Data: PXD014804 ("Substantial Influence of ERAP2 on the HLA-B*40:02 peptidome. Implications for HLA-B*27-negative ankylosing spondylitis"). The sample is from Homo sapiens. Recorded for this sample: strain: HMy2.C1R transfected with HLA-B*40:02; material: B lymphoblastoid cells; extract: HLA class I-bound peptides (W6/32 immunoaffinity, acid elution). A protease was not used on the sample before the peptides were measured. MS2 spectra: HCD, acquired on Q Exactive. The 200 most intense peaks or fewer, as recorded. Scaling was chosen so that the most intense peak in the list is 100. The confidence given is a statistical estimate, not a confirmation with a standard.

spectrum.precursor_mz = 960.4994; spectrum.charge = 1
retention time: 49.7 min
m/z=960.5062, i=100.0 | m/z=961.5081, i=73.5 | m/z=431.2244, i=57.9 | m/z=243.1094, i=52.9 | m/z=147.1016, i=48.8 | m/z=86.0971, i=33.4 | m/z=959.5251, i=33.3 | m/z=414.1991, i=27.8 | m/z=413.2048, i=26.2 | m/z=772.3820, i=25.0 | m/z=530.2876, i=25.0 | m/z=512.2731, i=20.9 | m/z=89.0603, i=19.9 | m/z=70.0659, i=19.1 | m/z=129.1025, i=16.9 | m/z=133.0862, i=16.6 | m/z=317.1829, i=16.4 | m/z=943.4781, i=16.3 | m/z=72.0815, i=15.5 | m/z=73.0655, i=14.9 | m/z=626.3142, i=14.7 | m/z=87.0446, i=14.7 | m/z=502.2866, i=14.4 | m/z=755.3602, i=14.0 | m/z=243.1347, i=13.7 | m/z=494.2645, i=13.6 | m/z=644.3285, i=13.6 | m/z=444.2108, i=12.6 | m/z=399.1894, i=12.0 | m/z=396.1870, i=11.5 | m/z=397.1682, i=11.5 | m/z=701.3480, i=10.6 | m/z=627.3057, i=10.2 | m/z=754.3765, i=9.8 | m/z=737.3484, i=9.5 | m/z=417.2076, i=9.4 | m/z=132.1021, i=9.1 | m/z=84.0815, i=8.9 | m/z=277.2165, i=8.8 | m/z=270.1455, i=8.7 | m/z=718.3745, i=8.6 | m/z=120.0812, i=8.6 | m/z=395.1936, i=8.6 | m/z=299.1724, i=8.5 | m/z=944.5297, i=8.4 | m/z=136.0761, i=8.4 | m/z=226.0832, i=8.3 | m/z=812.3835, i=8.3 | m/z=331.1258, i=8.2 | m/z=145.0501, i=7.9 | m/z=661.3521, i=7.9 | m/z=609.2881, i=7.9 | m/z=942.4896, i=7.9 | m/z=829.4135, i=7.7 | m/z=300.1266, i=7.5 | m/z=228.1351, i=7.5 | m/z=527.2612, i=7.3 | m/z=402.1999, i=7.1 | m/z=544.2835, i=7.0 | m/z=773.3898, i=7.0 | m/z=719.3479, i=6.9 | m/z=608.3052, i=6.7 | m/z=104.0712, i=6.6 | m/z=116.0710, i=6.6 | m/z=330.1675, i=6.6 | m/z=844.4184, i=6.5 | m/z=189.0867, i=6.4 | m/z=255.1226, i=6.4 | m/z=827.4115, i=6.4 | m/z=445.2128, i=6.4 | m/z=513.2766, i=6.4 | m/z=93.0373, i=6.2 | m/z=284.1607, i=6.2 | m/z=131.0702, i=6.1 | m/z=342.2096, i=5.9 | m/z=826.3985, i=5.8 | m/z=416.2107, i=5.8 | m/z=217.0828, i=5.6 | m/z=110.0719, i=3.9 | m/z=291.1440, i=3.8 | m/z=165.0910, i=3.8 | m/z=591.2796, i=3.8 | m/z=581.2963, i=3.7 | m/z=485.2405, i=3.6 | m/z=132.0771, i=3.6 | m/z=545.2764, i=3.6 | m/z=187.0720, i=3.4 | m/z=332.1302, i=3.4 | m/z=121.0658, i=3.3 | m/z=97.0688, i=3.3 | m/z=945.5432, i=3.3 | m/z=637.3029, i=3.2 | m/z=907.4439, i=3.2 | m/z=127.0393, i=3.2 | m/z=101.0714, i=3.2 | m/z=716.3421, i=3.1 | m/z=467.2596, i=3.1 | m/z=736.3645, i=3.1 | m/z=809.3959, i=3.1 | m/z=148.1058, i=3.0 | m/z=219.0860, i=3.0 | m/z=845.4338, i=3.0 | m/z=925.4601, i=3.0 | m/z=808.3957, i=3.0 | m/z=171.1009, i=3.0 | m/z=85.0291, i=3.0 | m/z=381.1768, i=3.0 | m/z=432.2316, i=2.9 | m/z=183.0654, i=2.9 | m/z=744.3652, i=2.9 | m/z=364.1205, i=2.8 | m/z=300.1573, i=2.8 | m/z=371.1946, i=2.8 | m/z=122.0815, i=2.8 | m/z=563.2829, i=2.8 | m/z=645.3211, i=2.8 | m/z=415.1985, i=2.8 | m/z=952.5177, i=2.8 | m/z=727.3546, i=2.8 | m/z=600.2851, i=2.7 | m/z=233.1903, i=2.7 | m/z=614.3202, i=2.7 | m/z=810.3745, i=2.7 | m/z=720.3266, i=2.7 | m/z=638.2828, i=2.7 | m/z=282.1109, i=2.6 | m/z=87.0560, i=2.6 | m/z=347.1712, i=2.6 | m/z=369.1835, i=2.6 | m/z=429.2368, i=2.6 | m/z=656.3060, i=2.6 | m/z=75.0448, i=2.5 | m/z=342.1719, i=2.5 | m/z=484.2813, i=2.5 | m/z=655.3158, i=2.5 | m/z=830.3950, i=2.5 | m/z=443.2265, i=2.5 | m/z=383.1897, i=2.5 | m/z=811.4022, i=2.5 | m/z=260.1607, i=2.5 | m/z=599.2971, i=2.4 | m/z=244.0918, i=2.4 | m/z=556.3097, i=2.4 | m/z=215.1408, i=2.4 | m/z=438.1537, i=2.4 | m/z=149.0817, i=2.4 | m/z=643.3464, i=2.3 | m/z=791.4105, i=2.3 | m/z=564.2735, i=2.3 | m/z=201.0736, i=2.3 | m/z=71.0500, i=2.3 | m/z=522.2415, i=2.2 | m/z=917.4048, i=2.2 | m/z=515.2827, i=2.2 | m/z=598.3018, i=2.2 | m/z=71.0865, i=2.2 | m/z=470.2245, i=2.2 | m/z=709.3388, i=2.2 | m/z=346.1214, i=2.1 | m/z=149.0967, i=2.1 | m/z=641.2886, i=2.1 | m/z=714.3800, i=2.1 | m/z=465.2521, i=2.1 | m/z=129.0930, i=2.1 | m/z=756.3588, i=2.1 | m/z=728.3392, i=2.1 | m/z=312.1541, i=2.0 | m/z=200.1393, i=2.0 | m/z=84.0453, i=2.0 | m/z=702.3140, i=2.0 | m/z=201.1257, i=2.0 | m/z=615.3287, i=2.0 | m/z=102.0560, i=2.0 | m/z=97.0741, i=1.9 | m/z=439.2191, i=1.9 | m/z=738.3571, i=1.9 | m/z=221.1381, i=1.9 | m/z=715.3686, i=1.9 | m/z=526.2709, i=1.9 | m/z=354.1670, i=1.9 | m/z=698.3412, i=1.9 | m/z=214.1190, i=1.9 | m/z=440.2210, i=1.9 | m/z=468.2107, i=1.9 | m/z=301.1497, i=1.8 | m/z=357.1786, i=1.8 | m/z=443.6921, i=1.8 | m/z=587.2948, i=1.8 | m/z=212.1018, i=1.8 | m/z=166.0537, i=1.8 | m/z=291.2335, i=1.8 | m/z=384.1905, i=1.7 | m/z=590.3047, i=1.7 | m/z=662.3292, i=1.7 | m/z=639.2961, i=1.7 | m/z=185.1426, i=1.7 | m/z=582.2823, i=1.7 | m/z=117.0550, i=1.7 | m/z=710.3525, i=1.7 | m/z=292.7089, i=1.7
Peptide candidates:
  LESTVNQGL - 0.99
Modified residues: none | Formula: C40H69N11O16 | Precursor error: -0.3 ppm | Bonds covered: 6 of 8 | From protein: Kinetochore protein NDC80 homolog (NDC80, O14777) | Taxon: Homo sapiens | Precursor neutral mass: 959.492 Da | Residues whose order the peaks leave open: L1-E2, T4-V5
Assignments: 960.51 precursor | 961.51 precursor 13C | 431.22 y4 | 86.10 immonium L/I | 414.20 y4-NH3 | 413.20 b4-H2O | 772.38 b7 | 530.29 b5 | 512.27 b5-H2O | 317.18 y3 | 943.48 precursor-NH3 | 72.08 immonium V | 626.31 b6-H2O | 502.29 a5 | 755.36 b7-NH3 | 243.13 b2 | 644.33 b6 | 701.35 y7-NH3 | 627.31 b6-NH3 | 754.38 b7-H2O | 132.10 y1 | 718.37 y7 | 299.17 y3-H2O | 812.38 b8-NH3 | 942.49 precursor-H2O | 829.41 b8 | 402.20 int STVN | 773.39 b7 13C | 330.17 b3 | 513.28 b5-H2O 13C | 101.07 immonium Q | 432.23 y4 13C | 415.20 y4-NH3 13C | 614.32 y6-NH3 | 87.06 immonium N | 830.40 y8-NH3 | 443.23 int TVNQ | 811.40 b8-H2O | 215.14 a2 | 756.36 b7-NH3 13C | 84.05 immonium E-H2O | 615.33 y6-NH3 13C | 102.06 immonium E